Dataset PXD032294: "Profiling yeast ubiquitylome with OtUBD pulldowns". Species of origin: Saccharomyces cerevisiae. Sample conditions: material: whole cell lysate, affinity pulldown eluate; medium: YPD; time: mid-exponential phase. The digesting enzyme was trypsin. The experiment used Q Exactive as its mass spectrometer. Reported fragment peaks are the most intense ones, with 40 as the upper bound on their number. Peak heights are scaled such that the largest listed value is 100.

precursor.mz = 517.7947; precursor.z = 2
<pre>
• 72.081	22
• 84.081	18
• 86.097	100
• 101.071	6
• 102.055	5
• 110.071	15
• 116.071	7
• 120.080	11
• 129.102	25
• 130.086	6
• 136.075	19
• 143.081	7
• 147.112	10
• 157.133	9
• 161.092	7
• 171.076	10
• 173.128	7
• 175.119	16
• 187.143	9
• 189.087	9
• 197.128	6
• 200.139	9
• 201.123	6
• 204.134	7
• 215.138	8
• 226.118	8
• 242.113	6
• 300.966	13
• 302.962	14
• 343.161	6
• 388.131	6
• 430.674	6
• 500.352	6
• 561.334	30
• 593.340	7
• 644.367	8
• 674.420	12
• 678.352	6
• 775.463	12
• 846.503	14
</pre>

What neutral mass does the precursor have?
Applying (m/z − 1.00728) × 2 yields 1033.575 Da.

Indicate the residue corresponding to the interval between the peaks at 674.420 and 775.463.
The spacing of 101.043 matches threonine (T), whose residue mass is 101.048.

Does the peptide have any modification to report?
No.

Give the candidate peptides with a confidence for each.
STATISSVLR (near certain)

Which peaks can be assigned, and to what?
175.12 y1 +R, 561.33 y5, 674.42 y6 +I, 775.46 y7 +T, 846.50 y8 +A, 189.09 b2 +ST, 171.08 b2-H2O, 242.11 b3-H2O, 343.16 b4-H2O, 161.09 a2, 173.13 int(IS-CO), 187.14 int(TI-CO), 197.13 int(TI-H2O), 201.12 int(IS), 215.14 int(TI), 72.08 imm(V), 86.10 imm(L/I)

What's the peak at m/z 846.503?
The ion y8 accounts for m/z 846.503: the last 8 residues (ATISSVLR), charge 1+.